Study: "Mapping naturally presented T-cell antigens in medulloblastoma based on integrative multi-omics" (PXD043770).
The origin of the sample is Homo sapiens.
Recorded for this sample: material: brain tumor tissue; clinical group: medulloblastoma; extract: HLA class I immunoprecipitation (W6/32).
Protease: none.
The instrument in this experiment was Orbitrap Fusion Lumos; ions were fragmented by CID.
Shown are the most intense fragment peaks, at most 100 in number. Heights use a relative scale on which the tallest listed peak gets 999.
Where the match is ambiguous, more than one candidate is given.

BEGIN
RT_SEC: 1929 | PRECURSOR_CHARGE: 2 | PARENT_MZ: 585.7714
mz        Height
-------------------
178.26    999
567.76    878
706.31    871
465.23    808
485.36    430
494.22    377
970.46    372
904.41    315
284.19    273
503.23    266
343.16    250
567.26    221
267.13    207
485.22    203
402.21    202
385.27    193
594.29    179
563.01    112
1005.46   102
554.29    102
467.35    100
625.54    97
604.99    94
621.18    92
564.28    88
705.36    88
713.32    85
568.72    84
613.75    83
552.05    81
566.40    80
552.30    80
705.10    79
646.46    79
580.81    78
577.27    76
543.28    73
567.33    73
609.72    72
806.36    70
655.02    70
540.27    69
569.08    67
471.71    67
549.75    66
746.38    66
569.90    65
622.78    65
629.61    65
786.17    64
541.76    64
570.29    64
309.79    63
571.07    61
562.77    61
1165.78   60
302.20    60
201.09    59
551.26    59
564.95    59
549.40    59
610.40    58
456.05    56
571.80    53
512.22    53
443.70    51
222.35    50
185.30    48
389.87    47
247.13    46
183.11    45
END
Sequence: AEEKTM[+15.9949]PTTF
Estimated probability: 99%
Theoretical neutral mass: 1169.5274 Da
Protein match: Asparagine synthetase domain-containing protein 1 (ASNSD1, Q9NWL6)
Position in protein: 358-367
Taxon: Homo sapiens
Observed mass: 1169.528 Da
Order not shown by the fragments: A1-E2, E3-K4, T5-M6, P7-T8
Marked peaks:
267.13,y2 +TF
465.23,y4 +PT
713.32,y6 +TM[+15.9949]
970.46,y8 +EK
201.09,b2 +AE
706.31,b6
904.41,b8 +PT
1005.46,b9 +T
503.23,b9^2
443.70,b8-H2O^2
494.22,b9-H2O^2